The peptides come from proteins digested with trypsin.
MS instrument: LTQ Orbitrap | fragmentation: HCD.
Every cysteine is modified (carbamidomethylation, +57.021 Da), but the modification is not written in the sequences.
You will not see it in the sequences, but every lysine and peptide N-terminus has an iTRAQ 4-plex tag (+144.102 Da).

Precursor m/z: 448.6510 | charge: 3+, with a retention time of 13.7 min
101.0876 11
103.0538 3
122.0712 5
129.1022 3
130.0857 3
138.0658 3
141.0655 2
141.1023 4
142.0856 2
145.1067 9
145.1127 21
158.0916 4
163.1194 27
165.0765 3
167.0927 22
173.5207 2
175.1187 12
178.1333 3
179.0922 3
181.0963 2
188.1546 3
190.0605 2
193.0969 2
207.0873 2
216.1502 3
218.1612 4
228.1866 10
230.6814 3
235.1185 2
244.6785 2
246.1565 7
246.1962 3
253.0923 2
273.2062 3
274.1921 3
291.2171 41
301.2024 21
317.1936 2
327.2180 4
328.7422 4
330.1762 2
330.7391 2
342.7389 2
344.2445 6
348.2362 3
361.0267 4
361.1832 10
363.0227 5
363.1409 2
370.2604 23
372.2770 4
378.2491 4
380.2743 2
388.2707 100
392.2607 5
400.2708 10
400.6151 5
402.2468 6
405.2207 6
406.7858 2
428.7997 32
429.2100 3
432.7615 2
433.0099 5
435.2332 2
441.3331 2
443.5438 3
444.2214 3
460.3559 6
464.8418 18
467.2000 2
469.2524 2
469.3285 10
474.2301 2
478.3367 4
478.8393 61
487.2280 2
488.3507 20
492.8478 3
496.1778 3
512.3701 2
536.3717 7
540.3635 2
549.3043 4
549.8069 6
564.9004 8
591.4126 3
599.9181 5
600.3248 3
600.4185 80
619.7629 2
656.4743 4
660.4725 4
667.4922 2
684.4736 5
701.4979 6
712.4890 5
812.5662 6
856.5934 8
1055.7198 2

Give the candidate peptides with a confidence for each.
AKPVKPK (0.90)

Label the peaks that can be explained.
- 188.1546: a1
- 216.1502: b1
- 244.6785: b2++
- 273.2062: y1-H2O
- 274.1921: y1-NH3
- 291.2171: y1
- 330.7391: y3++
- 342.7389: b4++
- 370.2604: y2-H2O
- 380.2743: y4++
- 388.2707: y2
- 428.7997: y5++
- 460.3559: a2
- 469.3285: internal KPV
- 478.8393: b5++
- 488.3507: b2
- 564.9004: y6++
- 656.4743: a4
- 660.4725: y3
- 684.4736: b4
- 856.5934: y5

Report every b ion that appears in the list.
b1, b2, b4 and b5.

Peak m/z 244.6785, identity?
The peak at m/z 244.6785 is the ion b2++, which here means the first 2 residues (AK), charge 2+.

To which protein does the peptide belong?
Histone H1.0 (H1-0, P07305), residues 176 to 182.